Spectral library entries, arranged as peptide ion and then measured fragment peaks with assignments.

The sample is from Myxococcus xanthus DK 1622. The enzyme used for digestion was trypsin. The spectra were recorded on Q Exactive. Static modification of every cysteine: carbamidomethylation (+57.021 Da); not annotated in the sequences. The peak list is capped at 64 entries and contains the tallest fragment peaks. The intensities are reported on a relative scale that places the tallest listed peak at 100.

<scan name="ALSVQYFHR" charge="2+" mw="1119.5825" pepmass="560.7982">
<mz_array>84.045 84.082 86.097 101.072 102.056 104.053 110.072 112.087 120.081 129.103 130.087 133.043 136.076 141.066 143.119 147.113 155.118 157.134 159.077 159.113 171.113 173.129 175.119 183.113 185.129 185.165 187.072 187.108 187.144 192.102 197.129 201.123 215.138 218.150 229.100 237.123 244.165 246.127 247.107 254.150 264.174 265.118 272.159 274.122 312.179 340.150 367.174 386.205 409.219 459.248 531.794 538.262 574.319 622.310 669.302 732.380 733.344 750.367 770.352 847.416 849.436 852.495 933.404 936.469</mz_array>
<intensity_array>15 25 100 17 13 12 22 6 17 31 10 15 95 14 10 13 6 60 32 17 5 7 47 8 30 8 29 7 8 5 6 6 9 6 8 9 5 53 6 15 41 9 11 6 6 8 6 5 13 7 11 18 7 18 24 7 5 27 29 15 10 5 11 35</intensity_array>
<assignment>"imm. Q-NH3" "" "imm. L/I" "imm. Q" "" "" "imm. H" "imm. R-NH3" "imm. F" "" "" "" "imm. Y" "" "" "" "" "a2+" "" "SV-CO internal" "" "LS-CO internal" "y1+" "LS-H2O internal" "b2+" "" "" "SV internal" "" "" "" "LS internal" "" "" "" "" "a3+" "" "" "b3-H2O+" "" "" "b3+" "" "y2+" "" "y5-NH3++" "" "" "y3+" "" "" "" "y4+" "" "" "y5-NH3+" "y5+" "" "" "y6+" "" "" "y7+"</assignment>
</scan>
Confidence: 0.99

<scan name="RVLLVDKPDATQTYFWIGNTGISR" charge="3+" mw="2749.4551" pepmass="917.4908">
<mz_array>199.145 213.087 215.140 233.133 246.156 251.122 261.127 284.126 330.186 369.261 374.216 392.170 408.160 419.227 482.348 487.302 507.229 518.812 533.303 581.415 650.363 651.371 668.890 696.445 704.369 710.410 719.409 745.373 791.937 792.436 800.938 817.453 824.546 845.435 874.483 911.826 923.435 936.460 937.461 942.519 945.505 951.485 1003.529 1036.611 1096.494 1097.479 1130.575 1150.600 1158.580 1180.576 1227.536 1228.512 1229.576 1245.629 1246.109 1313.664 1356.577 1357.587 1414.706 1415.738 1504.660 1542.791 1635.696 1643.828</mz_array>
<intensity_array>42 15 8 32 15 16 18 7 15 14 8 16 9 7 22 8 7 7 7 39 7 9 15 52 100 18 15 7 8 17 14 62 23 7 8 20 7 18 21 7 7 59 89 7 17 34 16 76 12 14 8 37 8 8 9 40 8 22 33 17 17 9 7 7</intensity_array>
<assignment>"" "PD internal" "" "" "" "" "" "PDA internal" "" "b3+" "" "" "" "" "b4+" "" "" "b9++" "y5+" "b5+" "" "" "b12++" "b6+" "y7+" "b13-H2O++" "b13++" "" "b14-H2O++" "b14-NH3++" "b14++" "y8+" "b7+" "" "b15++" "p-NH3+++" "" "" "" "" "" "" "y9+" "b9+" "" "" "" "y10+" "" "" "" "" "" "" "" "y11+" "" "" "y12+" "" "" "y13+" "" "y14+"</assignment>
</scan>
Confidence: 0.99

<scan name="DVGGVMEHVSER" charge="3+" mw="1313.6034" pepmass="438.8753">
<mz_array>101.071 102.055 104.053 105.066 110.072 115.087 120.081 127.087 129.102 136.076 141.102 142.086 156.076 169.097 169.133 170.081 171.112 175.119 186.124 187.108 187.143 197.128 201.123 214.119 215.102 215.139 219.149 226.119 236.102 237.134 240.134 241.136 249.098 265.118 269.165 293.113 296.196 297.200 311.207 314.163 339.202 340.205 368.238 369.679 387.199 389.181 391.193 411.279 444.205 474.271 490.262 493.738 501.239 502.266 547.300 550.760 583.262 627.321 632.317 648.307 756.364 763.340 887.407 888.397</mz_array>
<intensity_array>3 4 10 7 12 3 15 9 9 8 5 13 3 11 11 3 3 18 5 100 4 13 3 18 9 3 5 3 3 4 3 4 3 3 3 3 3 10 6 12 7 8 8 5 4 3 12 4 10 8 13 3 3 11 3 13 3 16 4 5 16 8 13 3</intensity_array>
<assignment>"" "imm. E" "imm. M" "" "imm. H" "" "" "" "" "" "" "" "" "" "" "" "" "y1+" "" "a2+" "" "" "" "VGG internal" "b2+" "" "" "" "" "HV internal" "" "" "" "" "" "" "" "" "" "y5++" "" "" "" "y6-H2O++" "" "" "y3+" "" "y7++" "" "y4+" "y8++" "" "" "" "y10++" "" "y5+" "" "" "y6+" "" "y7+" ""</assignment>
</scan>
Confidence: 0.99

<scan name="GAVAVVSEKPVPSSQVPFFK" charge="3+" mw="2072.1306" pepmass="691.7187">
<mz_array>143.118 147.113 169.097 171.113 175.119 183.114 183.149 197.129 213.087 215.140 217.134 225.125 227.103 227.501 228.135 240.134 245.129 257.185 268.191 271.176 282.182 286.202 294.182 298.140 299.171 311.134 326.170 338.182 345.176 358.142 369.178 370.245 387.189 388.149 392.194 398.240 408.720 445.254 474.309 499.253 507.256 516.289 518.777 521.084 523.083 538.303 541.300 543.064 577.042 637.374 640.362 680.884 683.860 695.373 726.421 752.349 833.462 838.457 858.917 917.467 939.495 1036.548 1039.545 1232.673</mz_array>
<intensity_array>11 6 6 13 18 17 5 17 12 11 6 5 12 5 64 24 6 6 12 13 13 13 15 5 56 5 13 31 6 5 5 11 11 49 6 21 7 5 5 12 5 28 19 100 12 58 5 16 14 5 6 12 7 11 5 5 6 12 6 22 11 38 6 41</intensity_array>
<assignment>"" "y1+" "" "" "" "" "" "" "" "" "" "" "" "" "b3+" "" "" "" "" "a4+" "" "" "y2+" "" "b4+" "" "" "" "SEK internal" "" "" "a5+" "" "" "PFF internal" "b5+" "" "" "" "PSSQV internal" "" "" "y9++" "" "" "y4+" "" "" "" "y5+" "" "y12++" "" "b8-H2O+" "" "" "" "y15++" "" "" "y8+" "y9+" "" "y11+"</assignment>
</scan>
Confidence: 0.99

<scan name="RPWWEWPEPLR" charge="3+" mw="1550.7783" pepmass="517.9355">
<mz_array>110.072 120.081 129.102 130.065 131.082 132.081 136.076 143.118 147.113 155.082 158.093 159.077 159.092 167.055 169.134 170.061 173.129 175.119 183.149 185.165 187.087 197.129 199.108 201.124 211.143 217.135 219.149 227.102 233.164 245.130 247.144 254.161 258.108 268.165 288.202 296.197 299.061 304.162 306.180 365.734 368.229 385.255 405.176 435.275 514.297 534.338 560.359 598.325 611.352 626.315 633.409 645.359 674.375 675.385 727.372 728.366 730.462 755.362 767.423 787.469 788.472 797.442 877.538 941.434</mz_array>
<intensity_array>13 100 13 18 7 10 9 3 3 9 6 10 76 3 12 7 3 38 3 3 10 11 7 7 3 4 23 9 3 2 7 9 6 3 7 3 21 3 4 8 3 42 3 6 6 18 4 3 53 9 11 2 3 10 11 7 49 42 3 4 20 3 3 2</intensity_array>
<assignment>"" "" "" "" "" "" "" "" "" "" "y1-NH3+" "" "imm. W" "" "" "" "" "y1+" "" "" "" "" "" "" "" "" "" "" "" "" "" "b2+" "" "" "y2+" "" "" "" "y5++" "" "y3-NH3+" "y3+" "" "" "y4+" "" "" "a4+" "y5+" "b4+" "" "" "" "" "a5+" "" "" "b5+" "" "" "" "y6+" "" "b6+"</assignment>
</scan>
Confidence: 0.99